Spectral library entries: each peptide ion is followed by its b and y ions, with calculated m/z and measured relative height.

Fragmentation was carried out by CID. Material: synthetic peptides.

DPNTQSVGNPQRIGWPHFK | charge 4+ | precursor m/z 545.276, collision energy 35
213.087 <2.8> "b2"
216.124 <1.3> "y3++"
257.803 <1.0> "y6+++"
264.650 <3.3> "y4++"
294.181 <1.5> "y2"
295.497 <0.8> "y7+++"
327.130 <1.8> "b3"
357.690 <7.0> "y5++"
386.200 <2.3> "y6++"
390.217 <1.2> "y9+++"
422.568 <53.8> "y10+++"
428.178 <4.9> "b4"
431.240 <7.0> "y3"
460.583 <8.5> "y11+++"
479.590 <25.3> "y12+++"
512.612 <19.3> "y13+++"
528.293 <22.5> "y4"
541.623 <0.2> "y14+++"
556.236 <7.2> "b5"
584.309 <2.8> "y15+++"
584.822 <6.5> "y9++"
617.992 <9.5> "y16+++"
633.349 <57.6> "y10++"
643.268 <17.6> "b6"
647.810 <4.2> "b12++"
656.006 <5.6> "y17+++"
677.998 <4.2> "b18+++"
690.370 <18.7> "y11++"
704.352 <4.5> "b13++"
714.372 <3.9> "y5"
718.881 <100.0> "y12++"
732.863 <4.9> "b14++"
742.337 <8.0> "b7"
768.415 <9.5> "y13++"
771.394 <3.0> "y6"
799.358 <7.3> "b8"
811.931 <8.8> "y14++"
825.903 <0.7> "b15++"
874.429 <0.2> "b16++"
884.478 <0.5> "y7"
913.401 <3.0> "b9"
926.484 <0.5> "y16++"
983.506 <0.1> "y17++"
1010.454 <0.1> "b10"
1016.493 <0.2> "b18++"
1040.579 <0.1> "y8"

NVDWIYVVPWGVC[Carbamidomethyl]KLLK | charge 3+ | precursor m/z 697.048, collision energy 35
214.119 <18.5> "b2"
251.192 <0.1> "y4++"
260.197 <0.4> "y2"
329.146 <9.9> "b3"
331.207 <0.5> "y5++"
373.281 <0.6> "y3"
409.252 <1.2> "y7++"
501.376 <1.2> "y4"
502.292 <0.8> "y8++"
515.225 <17.9> "b4"
550.818 <9.6> "y9++"
600.352 <16.3> "y10++"
628.309 <16.5> "b5"
649.886 <13.6> "y11++"
661.407 <5.2> "y5"
731.418 <100.0> "y12++"
760.475 <1.8> "y6"
787.960 <86.3> "y13++"
791.372 <3.0> "b6"
817.496 <2.6> "y7"
858.932 <1.0> "b14++"
881.000 <93.7> "y14++"
890.441 <3.1> "b7"
915.474 <2.2> "b15++"
989.509 <5.3> "b8"
1003.576 <1.2> "y8"
1100.629 <6.2> "y9"
1199.697 <0.9> "y10"
1298.765 <0.3> "y11"
1461.829 <0.1> "y12"

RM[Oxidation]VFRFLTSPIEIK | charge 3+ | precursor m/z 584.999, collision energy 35
195.123 <0.1> "y3++"
260.197 <19.0> "y2"
275.644 <0.1> "b4++"
300.192 <0.2> "y5++"
304.144 <0.2> "b2"
343.708 <0.2> "y6++"
353.694 <1.9> "b5++"
389.239 <0.9> "y3"
394.232 <0.2> "y7++"
403.212 <0.4> "b3"
427.229 <0.7> "b6++"
450.774 <0.8> "y8++"
483.771 <1.0> "b7++"
502.324 <0.7> "y4"
524.308 <0.4> "y9++"
534.295 <1.1> "b8++"
550.281 <0.9> "b4"
577.811 <2.2> "b9++"
599.376 <1.3> "y5"
602.358 <0.1> "y10++"
626.337 <0.5> "b10++"
675.893 <0.6> "y11++"
682.879 <8.5> "b11++"
686.408 <1.2> "y6"
706.382 <0.3> "b5"
725.427 <2.7> "y12++"
747.400 <100.0> "b12++"
787.456 <1.8> "y7"
798.945 <0.9> "y13++"
803.942 <16.6> "b13++"
853.450 <0.1> "b6"
900.540 <0.6> "y8"
1047.609 <1.1> "y9"
1067.582 <0.1> "b8"